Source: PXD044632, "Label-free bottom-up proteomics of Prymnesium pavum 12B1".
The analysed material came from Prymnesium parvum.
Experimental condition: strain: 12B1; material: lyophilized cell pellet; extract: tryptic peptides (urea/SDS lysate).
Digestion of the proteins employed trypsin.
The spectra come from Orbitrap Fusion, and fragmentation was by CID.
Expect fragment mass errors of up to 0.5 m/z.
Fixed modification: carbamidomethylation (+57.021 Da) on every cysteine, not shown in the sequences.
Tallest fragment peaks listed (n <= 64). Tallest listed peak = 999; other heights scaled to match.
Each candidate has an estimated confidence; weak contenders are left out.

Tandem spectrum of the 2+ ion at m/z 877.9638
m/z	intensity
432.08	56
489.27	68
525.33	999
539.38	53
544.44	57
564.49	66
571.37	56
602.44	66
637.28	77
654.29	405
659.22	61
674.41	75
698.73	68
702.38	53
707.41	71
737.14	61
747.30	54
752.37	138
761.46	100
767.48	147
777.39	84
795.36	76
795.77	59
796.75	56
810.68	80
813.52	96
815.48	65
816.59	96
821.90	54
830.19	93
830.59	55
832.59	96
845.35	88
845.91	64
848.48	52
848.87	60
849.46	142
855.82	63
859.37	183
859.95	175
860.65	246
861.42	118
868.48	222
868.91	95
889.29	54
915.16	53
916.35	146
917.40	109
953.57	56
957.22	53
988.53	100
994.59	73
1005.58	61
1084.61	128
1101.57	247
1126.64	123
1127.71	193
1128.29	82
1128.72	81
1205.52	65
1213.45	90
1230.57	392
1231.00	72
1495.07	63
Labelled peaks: 525.33 [y5] | 654.29 [y6] | 767.48 [y7] | 994.59 [y9] | 761.46 [b6] | 988.53 [b8] | 1101.57 [b9] | 1230.57 [b10] | 637.28 [y6-17] | 1084.61 [b9-17] | 868.91 [precursor-18^2]
Assignment: IM[+15.9949]VQCLNLLEPGPVR
Confidence: 0.99
Next best: none in contention
Theoretical neutral mass: 1753.9219 Da
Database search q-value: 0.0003
Source protein: NADH-quinone oxidoreductase subunit D domain-containing protein (AB1Y20_019179, A0AB34JTI2)
Location: 331-345
Observed mass: 1753.913 Da